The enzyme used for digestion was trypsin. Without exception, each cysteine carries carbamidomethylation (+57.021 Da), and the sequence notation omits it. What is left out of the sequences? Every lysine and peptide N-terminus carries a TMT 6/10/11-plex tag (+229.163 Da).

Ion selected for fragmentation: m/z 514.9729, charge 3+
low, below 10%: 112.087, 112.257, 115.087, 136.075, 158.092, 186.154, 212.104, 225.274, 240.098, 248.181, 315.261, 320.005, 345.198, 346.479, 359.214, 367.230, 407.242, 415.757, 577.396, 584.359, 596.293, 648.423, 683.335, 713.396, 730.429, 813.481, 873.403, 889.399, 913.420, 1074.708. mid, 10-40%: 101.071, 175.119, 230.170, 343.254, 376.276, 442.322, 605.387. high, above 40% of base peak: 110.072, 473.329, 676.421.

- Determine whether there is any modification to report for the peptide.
  None.

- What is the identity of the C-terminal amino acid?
  K, that is, lysine.

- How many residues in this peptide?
  Length: 9 residues.

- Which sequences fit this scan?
  IVYAHQEPK - 99%

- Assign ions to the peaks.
  376.276 is y1, 473.329 is y2, 730.429 is y4, 343.254 is b1, 442.322 is b2, 605.387 is b3, 676.421 is b4, 813.481 is b5, 407.242 is b5^2, 584.359 is y3-H2O, 713.396 is y4-NH3, 315.261 is a1, 577.396 is a3, 101.071 is imm Q, 110.072 is imm H, 136.075 is imm Y, 230.170 is whole tag